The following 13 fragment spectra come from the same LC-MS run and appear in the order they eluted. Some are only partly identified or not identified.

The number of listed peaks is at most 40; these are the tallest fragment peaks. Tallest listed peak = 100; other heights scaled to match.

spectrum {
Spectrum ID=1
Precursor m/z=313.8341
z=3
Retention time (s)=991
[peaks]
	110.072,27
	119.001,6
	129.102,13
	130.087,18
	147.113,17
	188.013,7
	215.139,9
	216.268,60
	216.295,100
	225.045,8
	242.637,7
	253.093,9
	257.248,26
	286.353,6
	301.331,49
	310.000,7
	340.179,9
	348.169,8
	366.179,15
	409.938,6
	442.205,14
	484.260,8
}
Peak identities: none made
Call: unknown

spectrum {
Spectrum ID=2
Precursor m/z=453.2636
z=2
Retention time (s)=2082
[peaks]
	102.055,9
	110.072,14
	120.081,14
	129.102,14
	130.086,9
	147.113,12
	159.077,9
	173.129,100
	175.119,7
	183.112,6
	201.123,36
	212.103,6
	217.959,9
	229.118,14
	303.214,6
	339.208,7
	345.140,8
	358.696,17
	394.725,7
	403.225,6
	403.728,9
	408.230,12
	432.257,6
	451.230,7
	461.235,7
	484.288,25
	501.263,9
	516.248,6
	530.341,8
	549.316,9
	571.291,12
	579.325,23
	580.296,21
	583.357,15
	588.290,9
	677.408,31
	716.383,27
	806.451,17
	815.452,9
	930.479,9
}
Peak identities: none made
Call: unassigned

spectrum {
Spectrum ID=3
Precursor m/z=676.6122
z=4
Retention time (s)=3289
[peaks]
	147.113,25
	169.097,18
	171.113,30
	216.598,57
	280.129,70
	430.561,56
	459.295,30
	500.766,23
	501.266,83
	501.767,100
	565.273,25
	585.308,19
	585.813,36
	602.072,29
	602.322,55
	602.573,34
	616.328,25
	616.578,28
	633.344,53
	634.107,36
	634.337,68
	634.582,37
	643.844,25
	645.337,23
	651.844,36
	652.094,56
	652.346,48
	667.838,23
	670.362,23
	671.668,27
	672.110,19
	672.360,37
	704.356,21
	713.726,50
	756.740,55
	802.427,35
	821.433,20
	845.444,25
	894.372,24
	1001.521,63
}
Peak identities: none made
Call: unidentified

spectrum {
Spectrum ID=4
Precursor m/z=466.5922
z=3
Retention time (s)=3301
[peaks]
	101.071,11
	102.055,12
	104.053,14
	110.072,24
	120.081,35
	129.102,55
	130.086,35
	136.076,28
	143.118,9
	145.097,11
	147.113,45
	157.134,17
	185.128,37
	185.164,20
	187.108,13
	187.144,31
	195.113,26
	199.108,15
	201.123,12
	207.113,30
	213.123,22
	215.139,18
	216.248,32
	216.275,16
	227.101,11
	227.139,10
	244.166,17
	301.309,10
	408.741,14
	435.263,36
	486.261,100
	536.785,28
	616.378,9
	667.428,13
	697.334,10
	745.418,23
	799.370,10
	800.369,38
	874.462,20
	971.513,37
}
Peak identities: y1 +K (147.113), y4²⁺ +GAN (195.113), b2 +SI (201.123), y1-H2O (129.102), y1-NH3 (130.086), imm(H) (110.072)
Call: SINRAHKTTGANK
Estimated probability: 0.65

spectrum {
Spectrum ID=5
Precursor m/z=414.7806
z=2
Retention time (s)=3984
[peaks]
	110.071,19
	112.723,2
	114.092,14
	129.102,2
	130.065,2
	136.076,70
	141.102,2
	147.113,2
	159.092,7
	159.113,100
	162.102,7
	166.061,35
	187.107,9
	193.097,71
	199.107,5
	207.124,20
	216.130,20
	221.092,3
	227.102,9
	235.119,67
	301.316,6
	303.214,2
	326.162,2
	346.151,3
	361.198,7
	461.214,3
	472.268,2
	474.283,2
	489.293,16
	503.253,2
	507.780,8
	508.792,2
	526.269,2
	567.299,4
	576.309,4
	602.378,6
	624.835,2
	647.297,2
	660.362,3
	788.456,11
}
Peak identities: y1 +K (147.113), y4 +VLD (474.283), y5 +K (602.378), y1-H2O (129.102)
Call: LIKVLDK
Estimated probability: 0.35
Not ruled out: LLKVLDK, probability 0.10
These differ only by I and L, which have the same mass.

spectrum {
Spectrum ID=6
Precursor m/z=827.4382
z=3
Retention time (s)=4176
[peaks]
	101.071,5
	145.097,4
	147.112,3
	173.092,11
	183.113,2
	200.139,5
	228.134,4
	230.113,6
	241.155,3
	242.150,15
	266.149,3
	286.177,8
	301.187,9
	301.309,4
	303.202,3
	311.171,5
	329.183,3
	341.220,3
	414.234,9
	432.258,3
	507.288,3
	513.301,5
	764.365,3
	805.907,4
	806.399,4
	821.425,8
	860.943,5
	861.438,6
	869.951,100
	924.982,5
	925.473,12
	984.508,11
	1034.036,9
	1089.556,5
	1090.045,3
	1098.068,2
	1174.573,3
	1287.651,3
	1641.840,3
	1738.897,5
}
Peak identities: none made
Call: unidentified

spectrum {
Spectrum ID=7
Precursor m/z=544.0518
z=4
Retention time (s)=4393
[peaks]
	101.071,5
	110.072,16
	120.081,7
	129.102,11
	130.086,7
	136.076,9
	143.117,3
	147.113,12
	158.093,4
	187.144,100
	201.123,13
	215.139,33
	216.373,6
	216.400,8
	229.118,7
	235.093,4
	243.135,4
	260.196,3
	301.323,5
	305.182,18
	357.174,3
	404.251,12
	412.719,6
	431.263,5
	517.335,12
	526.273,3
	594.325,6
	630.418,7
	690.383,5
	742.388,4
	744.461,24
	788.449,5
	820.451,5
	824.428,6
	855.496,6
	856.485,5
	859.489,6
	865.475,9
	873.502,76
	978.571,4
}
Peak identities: y1 +K (147.113), y2 +L (260.196), y4 +GN (431.263), y5 +Y (594.325), y8 +GTI (865.475), y9 +I (978.571), y1-H2O (129.102), y1-NH3 (130.086), y6-NH3 (690.383), a2 (158.093), imm(Q) (101.071), imm(H) (110.072), imm(Y) (136.076)
Call: NAQVRGGYVLHIGTIYGNLK
Estimated probability: 0.90

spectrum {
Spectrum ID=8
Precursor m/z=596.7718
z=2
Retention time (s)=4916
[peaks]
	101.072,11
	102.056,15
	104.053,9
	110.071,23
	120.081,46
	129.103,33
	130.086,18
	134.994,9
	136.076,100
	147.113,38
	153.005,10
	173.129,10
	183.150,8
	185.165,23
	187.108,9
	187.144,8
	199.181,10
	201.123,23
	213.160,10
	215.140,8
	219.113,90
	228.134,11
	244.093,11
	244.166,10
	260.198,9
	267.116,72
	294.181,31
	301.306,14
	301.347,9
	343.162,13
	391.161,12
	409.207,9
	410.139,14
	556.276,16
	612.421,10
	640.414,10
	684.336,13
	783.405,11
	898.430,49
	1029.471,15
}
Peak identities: y1 +K (147.113), y2 +F (294.181), y3 +D (409.207), y4 +F (556.276), y5 +Q (684.336), y6 +V (783.405), y7 +D (898.430), y8 +M (1029.471), b3 +YMD (410.139), y1-H2O (129.103), y1-NH3 (130.086), a2 (267.116), int VQ (228.134), int DVQ (343.162), int QFD (391.161), imm(Q) (101.072), imm(M) (104.053), imm(F) (120.081), imm(Y) (136.076)
Call: YMDVQFDFK
Estimated probability: 0.95

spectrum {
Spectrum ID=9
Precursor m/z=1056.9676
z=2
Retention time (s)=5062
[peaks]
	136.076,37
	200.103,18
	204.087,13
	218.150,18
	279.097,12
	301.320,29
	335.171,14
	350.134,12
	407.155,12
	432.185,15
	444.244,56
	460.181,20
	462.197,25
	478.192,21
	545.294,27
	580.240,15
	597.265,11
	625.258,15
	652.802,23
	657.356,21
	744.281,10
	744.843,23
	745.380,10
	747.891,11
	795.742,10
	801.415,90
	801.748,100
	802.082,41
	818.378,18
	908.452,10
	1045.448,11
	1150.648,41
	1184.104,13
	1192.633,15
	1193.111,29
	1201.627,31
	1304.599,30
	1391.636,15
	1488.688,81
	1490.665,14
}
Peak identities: none made
Call: unassigned

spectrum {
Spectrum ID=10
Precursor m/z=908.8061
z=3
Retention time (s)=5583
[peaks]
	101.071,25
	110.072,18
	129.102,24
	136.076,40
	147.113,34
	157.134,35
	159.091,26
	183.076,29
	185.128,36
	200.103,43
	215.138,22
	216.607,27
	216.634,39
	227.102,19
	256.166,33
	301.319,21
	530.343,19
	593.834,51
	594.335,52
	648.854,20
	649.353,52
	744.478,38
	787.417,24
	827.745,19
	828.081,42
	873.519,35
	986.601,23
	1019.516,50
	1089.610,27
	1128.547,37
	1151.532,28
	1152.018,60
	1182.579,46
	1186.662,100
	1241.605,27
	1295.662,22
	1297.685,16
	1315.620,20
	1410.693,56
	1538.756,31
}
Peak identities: none made
Call: unassigned

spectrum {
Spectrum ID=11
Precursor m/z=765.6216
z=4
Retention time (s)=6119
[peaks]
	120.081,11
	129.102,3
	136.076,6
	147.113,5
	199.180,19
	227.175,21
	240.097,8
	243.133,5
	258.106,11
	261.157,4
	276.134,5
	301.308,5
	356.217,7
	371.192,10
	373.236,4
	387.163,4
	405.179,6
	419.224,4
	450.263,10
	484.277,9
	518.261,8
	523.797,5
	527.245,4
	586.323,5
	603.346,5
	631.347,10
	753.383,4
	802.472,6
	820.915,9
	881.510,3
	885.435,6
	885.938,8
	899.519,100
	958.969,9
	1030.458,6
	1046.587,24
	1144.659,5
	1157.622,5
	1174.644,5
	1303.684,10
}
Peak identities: none made
Call: unassigned
Part of the spectrum fits: ILEQFPGGSIDLLK (2+, m/z 765.43): y1 (147.113), b2 (227.175), b3 (356.217), b4 (484.277), b5 (631.347), y8 (802.472), y9 (899.519), y10 (1046.587), y11 (1174.644), y12 (1303.684)

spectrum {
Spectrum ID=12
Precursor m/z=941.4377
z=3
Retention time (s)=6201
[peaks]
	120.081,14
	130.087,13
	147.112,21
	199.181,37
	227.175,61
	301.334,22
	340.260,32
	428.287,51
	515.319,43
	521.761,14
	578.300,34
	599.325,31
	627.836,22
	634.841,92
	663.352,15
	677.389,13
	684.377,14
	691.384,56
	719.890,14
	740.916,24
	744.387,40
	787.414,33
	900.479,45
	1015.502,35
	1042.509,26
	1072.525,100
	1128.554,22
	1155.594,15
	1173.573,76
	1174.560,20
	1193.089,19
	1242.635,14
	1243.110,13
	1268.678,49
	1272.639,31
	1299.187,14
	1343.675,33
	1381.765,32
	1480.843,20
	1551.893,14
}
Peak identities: none made
Call: unassigned
Part of the spectrum fits: LIIVEGCQRQGAIVAVTGDGVNDSPALK (3+, m/z 941.84): y1 (147.112), b2 (227.175), b3 (340.260), y4 (428.287), y5 (515.319), y7 (744.387), y9 (900.479), y10 (1015.502), y11 (1072.525), y12 (1173.573), b12 (1268.678), y13 (1272.639), y14 (1343.675), b13 (1381.765)

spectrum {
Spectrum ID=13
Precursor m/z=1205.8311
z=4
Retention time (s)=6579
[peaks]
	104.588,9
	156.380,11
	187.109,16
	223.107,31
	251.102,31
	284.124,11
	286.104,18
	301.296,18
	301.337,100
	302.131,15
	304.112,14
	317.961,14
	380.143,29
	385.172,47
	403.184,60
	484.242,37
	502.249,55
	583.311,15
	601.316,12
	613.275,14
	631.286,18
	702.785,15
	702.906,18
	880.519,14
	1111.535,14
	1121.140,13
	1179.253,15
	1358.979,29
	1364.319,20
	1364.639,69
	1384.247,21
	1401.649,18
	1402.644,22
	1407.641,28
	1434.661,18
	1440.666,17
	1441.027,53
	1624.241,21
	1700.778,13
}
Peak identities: none made
Call: unassigned

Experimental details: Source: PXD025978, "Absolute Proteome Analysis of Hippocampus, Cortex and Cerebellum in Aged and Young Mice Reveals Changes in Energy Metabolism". In terms of species, the sample is from Mus musculus. Conditions of this sample: strain: C57BL/10J; extract: SDS lysate, MED FASP LysC and trypsin digest. Enzymatic digestion was performed using trypsin. Run on Q Exactive HF, fragmented with HCD.